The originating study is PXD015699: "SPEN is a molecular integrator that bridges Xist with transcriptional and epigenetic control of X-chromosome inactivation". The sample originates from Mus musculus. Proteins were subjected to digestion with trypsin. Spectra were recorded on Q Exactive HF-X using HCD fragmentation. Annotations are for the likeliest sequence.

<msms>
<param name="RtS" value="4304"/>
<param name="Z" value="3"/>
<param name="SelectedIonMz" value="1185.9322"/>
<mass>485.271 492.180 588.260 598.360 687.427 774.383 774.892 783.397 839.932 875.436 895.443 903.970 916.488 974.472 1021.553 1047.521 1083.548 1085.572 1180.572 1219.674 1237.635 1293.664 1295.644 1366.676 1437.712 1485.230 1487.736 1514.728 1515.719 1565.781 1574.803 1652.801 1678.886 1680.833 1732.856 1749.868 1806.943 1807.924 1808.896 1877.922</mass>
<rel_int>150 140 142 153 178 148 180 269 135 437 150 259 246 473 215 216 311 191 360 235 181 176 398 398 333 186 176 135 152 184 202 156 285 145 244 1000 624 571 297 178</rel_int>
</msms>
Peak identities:
687.427	y6
916.488	y8
1047.521	y9
1295.644	y11
1366.676	y12
1437.712	y13
1652.801	y15
1749.868	y16
875.436	y16^2
1877.922	y17
588.260	b6
1083.548	b10
1293.664	b12
1565.781	b15
783.397	b15^2
1678.886	b16
839.932	b16^2
1806.943	b17
903.970	b17^2
598.360	y5-H2O
1732.856	y16-NH3
774.383	b15-H2O^2
774.892	b15-NH3^2
895.443	b17-NH3^2
Sequence: TPSSSQPERLPIGNTIQPSQAATFMNDAIEKAR
Certainty: 90%
Other possibilities: none
PTMs: none | Formula: C151H247N45O52S | Mass error: -1.1 ppm | Matched intensity: 64% | Cleavages seen: 13 of 32 | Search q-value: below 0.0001 | Protein match: U4/U6 small nuclear ribonucleoprotein Prp3 (Prpf3, Q922U1) | Residues: 172-204 | Organism: Mus musculus | Measured neutral mass: 3554.775 Da | Residues whose order the peaks leave open: T1-Q6, P7-L10, P11-I12, G13-T15, S19-Q20, T23-F24, N26-D27, A28-R33